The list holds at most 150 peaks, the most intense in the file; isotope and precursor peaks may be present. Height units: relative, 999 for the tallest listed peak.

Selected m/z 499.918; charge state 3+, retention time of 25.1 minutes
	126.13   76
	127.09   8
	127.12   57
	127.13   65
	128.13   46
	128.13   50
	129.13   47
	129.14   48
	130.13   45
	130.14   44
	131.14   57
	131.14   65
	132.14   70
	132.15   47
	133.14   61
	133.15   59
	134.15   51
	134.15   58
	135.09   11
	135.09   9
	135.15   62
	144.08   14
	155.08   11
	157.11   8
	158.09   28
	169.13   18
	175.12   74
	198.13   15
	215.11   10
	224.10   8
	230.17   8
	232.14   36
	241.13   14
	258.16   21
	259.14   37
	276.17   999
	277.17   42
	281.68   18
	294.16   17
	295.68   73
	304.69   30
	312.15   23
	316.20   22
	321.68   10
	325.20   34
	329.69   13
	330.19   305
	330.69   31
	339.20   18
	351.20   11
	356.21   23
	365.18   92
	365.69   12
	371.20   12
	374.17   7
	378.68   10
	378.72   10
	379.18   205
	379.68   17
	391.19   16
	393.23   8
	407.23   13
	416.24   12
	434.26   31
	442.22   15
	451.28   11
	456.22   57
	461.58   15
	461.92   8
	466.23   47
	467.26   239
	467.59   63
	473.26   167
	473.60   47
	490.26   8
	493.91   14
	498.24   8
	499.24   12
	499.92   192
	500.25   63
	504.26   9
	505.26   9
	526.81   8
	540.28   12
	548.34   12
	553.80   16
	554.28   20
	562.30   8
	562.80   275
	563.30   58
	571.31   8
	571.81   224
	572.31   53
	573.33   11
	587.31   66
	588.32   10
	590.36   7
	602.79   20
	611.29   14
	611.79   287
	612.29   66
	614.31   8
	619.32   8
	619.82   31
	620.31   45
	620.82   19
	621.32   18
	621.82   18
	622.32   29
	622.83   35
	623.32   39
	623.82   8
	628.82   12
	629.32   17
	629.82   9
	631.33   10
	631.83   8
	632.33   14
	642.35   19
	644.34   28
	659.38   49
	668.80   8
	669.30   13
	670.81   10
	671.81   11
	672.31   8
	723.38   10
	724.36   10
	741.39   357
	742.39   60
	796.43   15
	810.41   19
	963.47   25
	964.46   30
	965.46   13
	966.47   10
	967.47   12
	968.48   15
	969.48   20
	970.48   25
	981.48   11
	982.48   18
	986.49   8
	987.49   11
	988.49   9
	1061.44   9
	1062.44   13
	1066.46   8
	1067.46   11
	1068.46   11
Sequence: (tmtpro)-ERS(ph)PGPVDTR
How sure: 99%
Competing matches: n/a
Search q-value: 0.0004
From protein: Isoform 2 of Voltage-dependent calcium channel beta subunit-associated regulatory protein (CBARP, Q8N350-4)
Residues: 412-421
Observed mass: 1496.732 Da
Residues the ladder does not order: none
Fragment ions: 126.13 reporter | 127.09 int(PG-28) | 127.12 reporter | 127.13 reporter | 128.13 reporter | 128.13 reporter | 129.13 reporter | 129.14 reporter | 130.13 reporter | 130.14 reporter | 131.14 reporter | 131.14 reporter | 132.14 reporter | 132.15 reporter | 133.14 reporter | 133.15 reporter | 134.15 reporter | 134.15 reporter | 135.15 reporter | 155.08 int(PG) | 157.11 y1-18 | 158.09 y1-17 | 175.12 y1 | 258.16 y2-18 | 259.14 y2-17 | 276.17 y2 | 277.17 y2 M+1 | 294.16 y5^2 | 295.68 b2^2 | 312.15 int(PVD) | 330.19 b3-98^2 | 330.69 b3-98^2 M+1 | 351.20 int(PGPV) | 371.20 y7^2 | 374.17 y3-17 | 378.72 b4-98^2 | 379.18 b3^2 | 379.68 b3^2 M+1 | 391.19 y3 | 407.23 b5-98^2 | 434.26 b1 | 456.22 b5^2 | 466.23 int(PGPVD) | 467.26 parent-98^3 | 467.59 parent-98^3 M+1 | 490.26 y4 | 493.91 parent-18^3 | 499.92 parent^3 | 500.25 parent^3 M+1 | 554.28 b7^2 | 562.80 b8-98^2 | 563.30 b8-98^2 M+1 | 573.33 b2-17 | 587.31 y5 | 588.32 y5 M+1 | 590.36 b2 | 602.79 b8-18^2 | 611.79 b8^2 | 612.29 b8^2 M+1 | 644.34 y6 | 659.38 b3-98 | 723.38 y7-18 | 724.36 y7-17 | 741.39 y7 | 742.39 y7 M+1 | 810.41 y8-98

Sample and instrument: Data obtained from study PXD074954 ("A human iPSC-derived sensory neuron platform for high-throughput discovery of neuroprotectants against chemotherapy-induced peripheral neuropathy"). The sample derives from Homo sapiens. Recorded for this sample: run type: fraction series; extract: Fe-NTA phosphopeptide enrichment; fraction: 17. Cleavage enzyme: trypsin. Fragmentation was carried out by HCD, with Orbitrap Ascend as the instrument.